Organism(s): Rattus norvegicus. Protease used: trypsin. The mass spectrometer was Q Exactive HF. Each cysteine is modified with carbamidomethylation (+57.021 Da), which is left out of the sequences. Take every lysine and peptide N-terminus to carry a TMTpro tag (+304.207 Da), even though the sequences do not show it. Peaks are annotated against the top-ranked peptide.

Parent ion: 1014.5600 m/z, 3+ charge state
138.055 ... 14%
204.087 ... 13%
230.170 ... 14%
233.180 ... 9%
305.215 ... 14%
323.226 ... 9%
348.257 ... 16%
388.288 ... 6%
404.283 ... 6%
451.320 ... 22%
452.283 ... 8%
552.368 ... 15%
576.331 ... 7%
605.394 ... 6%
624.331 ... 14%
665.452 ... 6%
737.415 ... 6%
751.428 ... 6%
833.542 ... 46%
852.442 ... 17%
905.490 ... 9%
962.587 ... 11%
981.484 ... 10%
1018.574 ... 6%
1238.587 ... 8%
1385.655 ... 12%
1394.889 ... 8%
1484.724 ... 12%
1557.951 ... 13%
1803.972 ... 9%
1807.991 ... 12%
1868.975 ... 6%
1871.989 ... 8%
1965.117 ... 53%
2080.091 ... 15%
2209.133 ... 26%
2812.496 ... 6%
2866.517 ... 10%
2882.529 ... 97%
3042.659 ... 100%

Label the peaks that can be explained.
* 451.32 = y1 +K
* 552.37 = y2 +T
* 665.45 = y3 +I
* 833.54 = y5 +PA
* 962.59 = y6 +E
* 1394.89 = y7 +K
* 1557.95 = y8 +Y
* 452.28 = b1 +F
* 624.33 = b3 +GD
* 737.42 = b4 +L
* 852.44 = b5 +D
* 981.48 = b6 +E
* 1238.59 = b8 +QE
* 1385.66 = b9 +F
* 1484.72 = b10 +V
* 2080.09 = b12 +YK
* 2209.13 = b13 +E
* 305.22 = cleaved tag

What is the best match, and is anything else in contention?
FGDLDEQEFVYKEPAITK
Chance of being right: 0.99